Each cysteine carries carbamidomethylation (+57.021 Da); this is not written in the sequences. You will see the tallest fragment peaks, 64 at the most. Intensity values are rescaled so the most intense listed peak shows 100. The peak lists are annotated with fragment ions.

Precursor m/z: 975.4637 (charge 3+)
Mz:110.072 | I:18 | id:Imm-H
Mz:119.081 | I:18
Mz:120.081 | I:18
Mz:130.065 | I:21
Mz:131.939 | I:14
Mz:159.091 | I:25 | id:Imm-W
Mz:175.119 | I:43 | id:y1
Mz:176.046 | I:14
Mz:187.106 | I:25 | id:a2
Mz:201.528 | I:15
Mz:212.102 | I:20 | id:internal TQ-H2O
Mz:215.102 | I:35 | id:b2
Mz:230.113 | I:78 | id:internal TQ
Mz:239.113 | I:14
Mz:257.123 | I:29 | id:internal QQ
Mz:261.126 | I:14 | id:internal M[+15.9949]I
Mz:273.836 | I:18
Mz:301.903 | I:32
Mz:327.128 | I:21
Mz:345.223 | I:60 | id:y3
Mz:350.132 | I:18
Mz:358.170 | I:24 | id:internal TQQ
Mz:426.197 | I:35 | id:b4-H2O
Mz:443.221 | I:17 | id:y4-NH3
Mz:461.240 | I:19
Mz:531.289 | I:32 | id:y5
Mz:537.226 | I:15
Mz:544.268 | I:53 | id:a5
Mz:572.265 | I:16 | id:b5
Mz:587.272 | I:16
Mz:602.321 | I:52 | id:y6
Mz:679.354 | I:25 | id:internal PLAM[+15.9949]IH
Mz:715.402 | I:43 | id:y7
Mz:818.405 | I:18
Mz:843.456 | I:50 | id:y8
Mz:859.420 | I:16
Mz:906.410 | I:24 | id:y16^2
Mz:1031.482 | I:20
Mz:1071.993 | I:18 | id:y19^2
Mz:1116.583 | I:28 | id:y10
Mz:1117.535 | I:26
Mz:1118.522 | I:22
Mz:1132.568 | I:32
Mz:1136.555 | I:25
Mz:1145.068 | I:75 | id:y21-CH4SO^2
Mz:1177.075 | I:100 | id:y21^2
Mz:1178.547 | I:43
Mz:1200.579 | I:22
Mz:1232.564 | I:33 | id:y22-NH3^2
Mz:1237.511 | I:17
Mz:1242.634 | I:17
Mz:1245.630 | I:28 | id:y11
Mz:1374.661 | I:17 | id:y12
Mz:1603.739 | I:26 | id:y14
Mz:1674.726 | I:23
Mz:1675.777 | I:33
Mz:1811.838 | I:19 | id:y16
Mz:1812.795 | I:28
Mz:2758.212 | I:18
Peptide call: VDTQQPLAM[+15.9949]IHANDEESWQLAADAVR 0.99
Modified residues: oxidation on M9
Theoretical neutral mass: 2923.3770 Da
Precursor error: -2.7 ppm
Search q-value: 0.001
Neutral mass: 2923.369 Da
Stretches of unproven order: V1-D2, T3-Q5, P6-L7, A8-I10, H11-A12, N13-D14, S17-W18, A22-D23, A24-V25

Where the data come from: The protease used was trypsin. Peptides were fragmented with HCD and the spectra were recorded on Q Exactive.